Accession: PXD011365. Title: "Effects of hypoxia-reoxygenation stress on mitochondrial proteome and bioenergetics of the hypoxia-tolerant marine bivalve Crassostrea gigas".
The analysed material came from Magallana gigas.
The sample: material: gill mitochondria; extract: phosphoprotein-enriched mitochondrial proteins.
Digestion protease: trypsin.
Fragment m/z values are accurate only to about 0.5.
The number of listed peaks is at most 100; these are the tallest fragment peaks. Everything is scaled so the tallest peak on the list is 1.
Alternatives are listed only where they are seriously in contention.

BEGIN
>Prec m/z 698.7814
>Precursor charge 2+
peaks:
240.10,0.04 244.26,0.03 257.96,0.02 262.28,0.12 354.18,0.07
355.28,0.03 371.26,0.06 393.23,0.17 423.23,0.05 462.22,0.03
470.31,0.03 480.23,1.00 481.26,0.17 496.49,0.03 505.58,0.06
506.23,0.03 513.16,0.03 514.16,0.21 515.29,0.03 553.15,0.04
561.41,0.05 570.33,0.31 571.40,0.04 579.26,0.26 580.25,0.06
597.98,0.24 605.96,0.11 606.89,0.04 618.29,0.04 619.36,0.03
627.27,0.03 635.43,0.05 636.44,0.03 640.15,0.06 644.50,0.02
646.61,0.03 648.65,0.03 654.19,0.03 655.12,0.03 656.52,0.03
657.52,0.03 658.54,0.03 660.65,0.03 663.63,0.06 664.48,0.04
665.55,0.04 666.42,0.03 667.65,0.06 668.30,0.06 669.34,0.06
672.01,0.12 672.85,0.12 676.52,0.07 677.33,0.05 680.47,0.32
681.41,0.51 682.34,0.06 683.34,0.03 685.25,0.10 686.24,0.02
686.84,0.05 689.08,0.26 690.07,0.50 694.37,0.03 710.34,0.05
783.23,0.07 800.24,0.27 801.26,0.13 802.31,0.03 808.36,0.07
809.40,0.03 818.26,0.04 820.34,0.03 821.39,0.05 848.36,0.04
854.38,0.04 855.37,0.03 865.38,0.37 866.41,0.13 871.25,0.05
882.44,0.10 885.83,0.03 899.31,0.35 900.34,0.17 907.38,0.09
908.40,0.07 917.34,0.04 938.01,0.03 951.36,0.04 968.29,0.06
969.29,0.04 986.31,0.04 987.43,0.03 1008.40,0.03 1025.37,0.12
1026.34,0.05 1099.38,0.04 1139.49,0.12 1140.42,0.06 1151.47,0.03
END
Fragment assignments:
| m/z | ion |
|---|---|
| 240.10 | b2-18 |
| 262.28 | y2 |
| 354.18 | b3-18 |
| 393.23 | y3 |
| 462.22 | y4-18 |
| 480.23 | y4 |
| 481.26 | y4 isotope |
| 514.16 | b4-18 |
| 570.33 | y10^2+ |
| 579.26 | y5 |
| 580.25 | y5 isotope |
| 685.25 | b6-18 |
| 690.07 | precursor-18^2+ |
| 694.37 | y6 |
| 800.24 | b7-18 |
| 808.36 | y7 |
| 809.40 | y7 isotope |
| 818.26 | b7 |
| 848.36 | y8-17 |
| 865.38 | y8 |
| 866.41 | y8 isotope |
| 899.31 | b8-18 |
| 917.34 | b8 |
| 986.31 | b9-18 |
| 1008.40 | y9-17 |
| 1025.37 | y9 |
| 1026.34 | y9 isotope |
| 1139.49 | y10 |
| 1140.42 | y10 isotope |
Match: EQNC(+57.02)GNDVSMSR
Confidence in the match: 99%
Modified residues: carbamidomethylation on C4
Mass error: -1.8 ppm
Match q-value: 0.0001
Precursor neutral mass: 1395.548 Da
Order not fixed by the main ion series: E1-Q2, S11-R12